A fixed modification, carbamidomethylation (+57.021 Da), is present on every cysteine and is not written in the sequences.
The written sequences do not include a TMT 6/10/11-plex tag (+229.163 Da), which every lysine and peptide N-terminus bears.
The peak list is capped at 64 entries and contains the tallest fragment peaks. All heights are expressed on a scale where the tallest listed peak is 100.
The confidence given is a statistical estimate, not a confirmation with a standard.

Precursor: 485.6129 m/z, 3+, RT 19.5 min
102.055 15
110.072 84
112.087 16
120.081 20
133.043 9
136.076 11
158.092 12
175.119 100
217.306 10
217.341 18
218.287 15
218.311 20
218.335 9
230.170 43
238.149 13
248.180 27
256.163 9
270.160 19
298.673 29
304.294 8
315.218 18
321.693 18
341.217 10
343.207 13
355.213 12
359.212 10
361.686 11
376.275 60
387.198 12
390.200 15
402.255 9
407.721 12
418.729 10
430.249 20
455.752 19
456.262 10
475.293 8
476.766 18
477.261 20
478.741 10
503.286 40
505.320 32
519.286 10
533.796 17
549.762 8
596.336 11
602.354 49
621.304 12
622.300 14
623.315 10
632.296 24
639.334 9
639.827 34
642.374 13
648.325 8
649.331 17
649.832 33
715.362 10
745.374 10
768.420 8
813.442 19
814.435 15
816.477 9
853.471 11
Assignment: CIVPNHEK [99%]
PTMs: only the fixed ones; Elemental formula: C58[13C]8H109N15[15N]2O17S; Error: +3.5 ppm; Share of listed intensity explained: 36%; Backbone bonds with an ion: 6 of 7; Measured neutral mass: 1453.817 Da
Fragment ions:
102.055 15 Imm-E
110.072 84 Imm-H
112.087 16 ?
120.081 20 ?
133.043 9 Imm-C(cam)
136.076 11 ?
158.092 12 ?
175.119 100 ?
217.306 10 ?
217.341 18 ?
218.287 15 ?
218.311 20 ?
218.335 9 ?
230.170 43 intact tag
238.149 13 ?
248.180 27 ?
256.163 9 ?
270.160 19 ?
298.673 29 ?
304.294 8 ?
315.218 18 ?
321.693 18 y3^2
341.217 10 ?
343.207 13 ?
355.213 12 ?
359.212 10 ?
361.686 11 ?
376.275 60 y1
387.198 12 ?
390.200 15 b1
402.255 9 ?
407.721 12 ?
418.729 10 y5-NH3^2
430.249 20 ?
455.752 19 ?
456.262 10 ?
475.293 8 a2
476.766 18 y6^2
477.261 20 ?
478.741 10 ?
503.286 40 b2
505.320 32 y2
519.286 10 ?
533.796 17 ?
549.762 8 ?
596.336 11 ?
602.354 49 b3
621.304 12 ?
622.300 14 ?
623.315 10 ?
632.296 24 ?
639.334 9 ?
639.827 34 ?
642.374 13 y3
648.325 8 ?
649.331 17 ?
649.832 33 ?
715.362 10 ?
745.374 10 ?
768.420 8 ?
813.442 19 b5
814.435 15 ?
816.477 9 ?
853.471 11 y5

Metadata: Source species: Rattus norvegicus. Recorded for this sample: material: adenohypophysis; multiplexed conditions: negative control and GnRH (gonadorelin) treated. Protease used: trypsin. Run on Q Exactive HF, fragmented with HCD.